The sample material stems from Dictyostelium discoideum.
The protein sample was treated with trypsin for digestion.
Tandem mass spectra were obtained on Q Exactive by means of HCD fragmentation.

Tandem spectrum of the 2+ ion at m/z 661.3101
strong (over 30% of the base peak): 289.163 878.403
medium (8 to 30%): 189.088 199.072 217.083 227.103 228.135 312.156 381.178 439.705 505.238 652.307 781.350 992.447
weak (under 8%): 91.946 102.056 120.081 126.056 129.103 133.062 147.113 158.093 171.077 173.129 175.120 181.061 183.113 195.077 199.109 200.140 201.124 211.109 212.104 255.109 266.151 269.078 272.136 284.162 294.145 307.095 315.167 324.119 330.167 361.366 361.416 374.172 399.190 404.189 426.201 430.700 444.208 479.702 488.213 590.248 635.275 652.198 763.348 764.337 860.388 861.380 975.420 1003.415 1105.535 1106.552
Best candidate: ESLNPEFTDNR [99%]
Elemental formula: C55H84N16O22
Precursor mass error: +8.3 ppm
Matched intensity: 83%
Backbone bonds with an ion: 9 of 10
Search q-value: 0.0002
Source protein: Major vault protein alpha (mvpA, P34118)
Neutral mass: 1320.606 Da
Order not shown by the fragments: E1-S2
Identified fragments: 102.056 [a1], 120.081 [imm F], 158.093 [y1-17], 173.129 [internal SL-28], 175.120 [y1], 183.113 [internal SL-18], 189.088 [a2], 199.072 [b2-18], 199.109 [internal PE-28], 200.140 [internal LN-28], 201.124 [internal SL], 212.104 [internal NP], 217.083 [b2], 227.103 [internal PE], 228.135 [internal LN], 272.136 [y2-17], 289.163 [y2], 312.156 [b3-18], 315.167 [internal SLN], 330.167 [b3], 374.172 [internal PEF], 404.189 [y3], 426.201 [b4-18], 430.700 [y7-18^2], 439.705 [y7^2], 444.208 [b4], 488.213 [y4-17], 505.238 [y4], 590.248 [internal PEFTD], 635.275 [y5-17], 652.307 [y5], 781.350 [y6], 860.388 [y7-18], 861.380 [y7-17], 878.403 [y7], 975.420 [y8-17], 992.447 [y8], 1105.535 [y9]